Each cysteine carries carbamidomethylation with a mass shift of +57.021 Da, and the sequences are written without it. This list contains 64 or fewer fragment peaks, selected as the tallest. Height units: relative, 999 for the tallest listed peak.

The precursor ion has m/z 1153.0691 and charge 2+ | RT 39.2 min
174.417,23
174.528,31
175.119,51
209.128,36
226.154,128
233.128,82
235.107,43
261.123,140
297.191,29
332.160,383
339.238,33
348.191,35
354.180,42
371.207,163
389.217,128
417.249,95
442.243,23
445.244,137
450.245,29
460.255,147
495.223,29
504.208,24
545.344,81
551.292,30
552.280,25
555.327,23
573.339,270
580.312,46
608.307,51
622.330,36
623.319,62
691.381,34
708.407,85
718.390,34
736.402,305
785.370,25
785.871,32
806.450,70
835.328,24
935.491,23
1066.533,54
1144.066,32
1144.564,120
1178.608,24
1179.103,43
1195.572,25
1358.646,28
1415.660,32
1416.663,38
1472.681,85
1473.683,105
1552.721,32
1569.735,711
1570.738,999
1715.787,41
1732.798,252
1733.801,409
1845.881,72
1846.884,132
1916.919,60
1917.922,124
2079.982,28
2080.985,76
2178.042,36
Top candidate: KPYAIYPGGYEMEALATGAFR (prob. 70%) or PKYAIYPGGYEMEALATGAFR (prob. 25%)
These differ by one swap of neighbours.
Observed mass: 2304.124 Da
Fragment assignments (top candidate): 175.12: y1+, 450.25: y4+, 551.29: y5+, 622.33: y6+, 806.45: y8+, 935.49: y9+, 1066.53: y10+, 1195.57: y11+, 1358.65: y12+, 1415.66: y13+, 1472.68: y14+, 1569.74: y15+, 785.37: y15++, 1732.80: y16+, 1845.88: y17+, 1916.92: y18+, 2079.98: y19+, 226.15: b2+, 389.22: b3+, 460.26: b4+, 573.34: b5+, 736.40: b6+, 785.87: b14++, 209.13: b2-NH3+, 371.21: b3-H2O+, 442.24: b4-H2O+, 555.33: b5-H2O+, 718.39: b6-H2O+, 1552.72: b14-H2O+, 545.34: a5+, 708.41: a6+, 1144.07: precursor-H2O++, 1144.56: precursor-NH3++, 233.13: PY-CO internal, 235.11: YA internal, 261.12: PY internal, 332.16: PYA internal, 348.19: YAI internal, 445.24: PYAI internal, 504.21: PGGYE internal, 608.31: PYAIY internal, 1416.66: y13+ M+1, 1473.68: y14+ M+1, 1570.74: y15+ M+1, 1733.80: y16+ M+1, 1846.88: y17+ M+1, 1917.92: y18+ M+1

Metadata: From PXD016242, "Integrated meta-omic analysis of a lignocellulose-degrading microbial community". Experimental condition: organism: SEM1b microbial consortium (Ruminiclostridium thermocellum, Coprothermobacter proteolyticus, Methanothermobacter thermautotrophicus and others); material: cells from culture; medium: spruce cellulose medium; time: 13 h. The digesting enzyme was trypsin. Acquisition: HCD on Q Exactive.